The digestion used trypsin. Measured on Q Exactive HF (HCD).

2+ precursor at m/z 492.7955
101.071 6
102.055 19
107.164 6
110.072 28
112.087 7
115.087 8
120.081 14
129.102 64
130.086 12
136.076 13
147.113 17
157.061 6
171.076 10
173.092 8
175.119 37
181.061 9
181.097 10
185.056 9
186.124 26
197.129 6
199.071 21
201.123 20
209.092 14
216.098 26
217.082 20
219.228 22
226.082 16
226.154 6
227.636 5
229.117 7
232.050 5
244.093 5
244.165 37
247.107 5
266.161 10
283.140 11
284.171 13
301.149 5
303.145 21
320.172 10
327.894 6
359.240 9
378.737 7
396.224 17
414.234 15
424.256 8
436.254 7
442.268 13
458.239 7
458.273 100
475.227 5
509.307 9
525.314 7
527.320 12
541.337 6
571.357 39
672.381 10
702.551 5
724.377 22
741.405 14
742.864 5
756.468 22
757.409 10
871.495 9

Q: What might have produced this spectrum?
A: LDGKIPVSR
P(correct): 0.98

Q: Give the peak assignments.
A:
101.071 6 ?
102.055 19 ?
107.164 6 ?
110.072 28 ?
112.087 7 immonium R-NH3
115.087 8 ?
120.081 14 ?
129.102 64 ?
130.086 12 ?
136.076 13 ?
147.113 17 ?
157.061 6 ?
171.076 10 ?
173.092 8 ?
175.119 37 y(1)
181.061 9 ?
181.097 10 ?
185.056 9 ?
186.124 26 ?
197.129 6 ?
199.071 21 ?
201.123 20 a(2)
209.092 14 ?
216.098 26 ?
217.082 20 ?
219.228 22 ?
226.082 16 ?
226.154 6 ?
227.636 5 ?
229.117 7 b(2)
232.050 5 ?
244.093 5 ?
244.165 37 ?
247.107 5 ?
266.161 10 ?
283.140 11 ?
284.171 13 ?
301.149 5 internal DGK
303.145 21 ?
320.172 10 ?
327.894 6 ?
359.240 9 ?
378.737 7 y(7)^2+
396.224 17 b(4)-H2O
414.234 15 b(4)
424.256 8 ?
436.254 7 y(8)^2+
442.268 13 ?
458.239 7 ?
458.273 100 y(4)
475.227 5 ?
509.307 9 b(5)-H2O
525.314 7 ?
527.320 12 b(5)
541.337 6 ?
571.357 39 y(5)
672.381 10 ?
702.551 5 ?
724.377 22 ?
741.405 14 ?
742.864 5 ?
756.468 22 y(7)
757.409 10 ?
871.495 9 y(8)

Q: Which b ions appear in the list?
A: b2, b4 and b5.

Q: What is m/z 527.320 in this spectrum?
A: Peak at m/z 527.320, assigned b(5): the first 5 residues (LDGKI), charge 1+.

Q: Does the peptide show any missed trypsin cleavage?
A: 1 missed, following K4.

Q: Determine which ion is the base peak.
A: mz=458.273; ion=y(4); description=the last 4 residues (PVSR), charge 1+